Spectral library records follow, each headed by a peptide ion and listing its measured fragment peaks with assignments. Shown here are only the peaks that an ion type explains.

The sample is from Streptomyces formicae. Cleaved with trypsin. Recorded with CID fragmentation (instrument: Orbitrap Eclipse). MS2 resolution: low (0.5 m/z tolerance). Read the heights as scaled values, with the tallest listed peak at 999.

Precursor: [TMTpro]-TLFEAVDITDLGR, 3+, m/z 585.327
    {232.1, 150} = y2
    {345.2, 132} = y3
    {398.2, 232} = b4++
    {445.2, 91} = y8++
    {460.3, 671} = y4
    {461.2, 258} = y4 iso1
    {483.3, 971} = b6++
    {519.3, 94} = b2
    {541.3, 661} = b7++
    {561.3, 999} = y5
    {562.2, 453} = y5 iso1
    {597.3, 223} = b8++
    {647.8, 408} = b9++
    {666.4, 116} = b3
    {674.4, 302} = y6
    {761.8, 100} = b11++
    {789.4, 814} = y7
    {790.5, 822} = b12++
    {795.4, 222} = b4
    {866.5, 412} = b5
    {888.5, 106} = y8
    {1080.6, 154} = b7
ID confidence: 99%

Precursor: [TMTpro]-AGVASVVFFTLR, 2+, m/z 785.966
    {376.2, 352} = b1
    {433.2, 175} = b2
    {504.4, 171} = a3
    {532.3, 323} = b3
    {690.4, 169} = b5
    {777.0, 602} = precursor-H2O++
    {888.6, 514} = b7
    {968.4, 184} = y8
    {1035.7, 204} = b8
    {1039.6, 649} = y9
    {1182.6, 139} = b9
    {1195.7, 999} = y11
    {1196.6, 171} = y11 iso1
ID confidence: 99%

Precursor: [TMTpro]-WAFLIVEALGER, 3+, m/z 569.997
    {304.2, 93} = y2
    {361.2, 653} = y3
    {362.2, 64} = y3 iso1
    {387.2, 51} = y7++
    {411.7, 99} = b4++
    {443.8, 44} = y8++
    {468.3, 350} = b5++
    {474.3, 175} = y4
    {517.8, 325} = b6++
    {545.2, 158} = y5
    {546.3, 50} = y5 iso1
    {582.3, 190} = b7++
    {617.9, 738} = b8++
    {674.4, 999} = y6 or b9++
    {703.0, 239} = b10++
    {709.4, 65} = b3
    {773.4, 182} = y7
    {774.4, 51} = y7 iso1
    {822.5, 166} = b4
    {886.5, 47} = y8
    {935.5, 106} = b5
ID confidence: 99%